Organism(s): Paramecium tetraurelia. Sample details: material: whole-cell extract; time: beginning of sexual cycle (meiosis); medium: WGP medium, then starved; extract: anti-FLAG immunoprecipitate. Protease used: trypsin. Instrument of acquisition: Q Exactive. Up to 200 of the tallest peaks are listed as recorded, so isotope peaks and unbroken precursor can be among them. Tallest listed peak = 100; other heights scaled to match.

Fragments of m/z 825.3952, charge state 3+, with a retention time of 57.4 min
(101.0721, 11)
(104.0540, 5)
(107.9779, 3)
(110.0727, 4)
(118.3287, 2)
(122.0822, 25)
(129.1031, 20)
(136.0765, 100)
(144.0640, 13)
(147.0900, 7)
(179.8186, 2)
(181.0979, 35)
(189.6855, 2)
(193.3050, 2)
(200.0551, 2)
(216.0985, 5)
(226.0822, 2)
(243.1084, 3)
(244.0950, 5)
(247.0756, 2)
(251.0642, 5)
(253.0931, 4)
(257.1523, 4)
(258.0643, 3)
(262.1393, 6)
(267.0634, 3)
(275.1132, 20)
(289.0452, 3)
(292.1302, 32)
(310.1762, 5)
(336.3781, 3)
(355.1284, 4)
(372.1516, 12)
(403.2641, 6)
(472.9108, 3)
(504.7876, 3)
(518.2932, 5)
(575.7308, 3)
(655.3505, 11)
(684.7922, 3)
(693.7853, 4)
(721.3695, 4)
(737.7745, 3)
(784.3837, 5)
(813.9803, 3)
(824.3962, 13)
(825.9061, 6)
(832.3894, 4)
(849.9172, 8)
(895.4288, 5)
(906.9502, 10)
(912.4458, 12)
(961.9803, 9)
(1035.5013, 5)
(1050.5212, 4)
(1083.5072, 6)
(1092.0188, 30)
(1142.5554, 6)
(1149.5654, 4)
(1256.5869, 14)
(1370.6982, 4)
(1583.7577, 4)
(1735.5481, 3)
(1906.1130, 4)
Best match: YQNEQLNSQLNMVQEHDKQK
Match probability: 90%
Chemical formula: C103H164N32O37S | Theoretical neutral mass: 2473.1656 Da | Precursor error: -0.7 ppm | Share of listed intensity explained: 54% | Backbone bonds with an ion: 9 of 19 | Source protein: Uncharacterized protein (GSPATT00010783001, A0CUZ8) | Protein's organism: Paramecium tetraurelia | Order taken from the database: Y1-Q2, N3-L6, N7-L10, M12-V13, K18-K20
Ions assigned:
m/z 403.26: y3
m/z 518.29: y4
m/z 655.35: y5
m/z 784.38: y6
m/z 912.45: y7
m/z 1142.56: y9
m/z 1256.59: y10
m/z 849.92: y14++
m/z 1092.02: y18++
m/z 292.13: b2
m/z 129.10: y1-H2O
m/z 895.43: y7-NH3
m/z 961.98: y16-NH3++
m/z 1083.51: y18-NH3++
m/z 216.10: int SQ
m/z 243.11: int QN
m/z 253.09: int HD
m/z 372.15: int QNE
m/z 104.05: M immonium
m/z 110.07: H immonium
m/z 136.08: Y immonium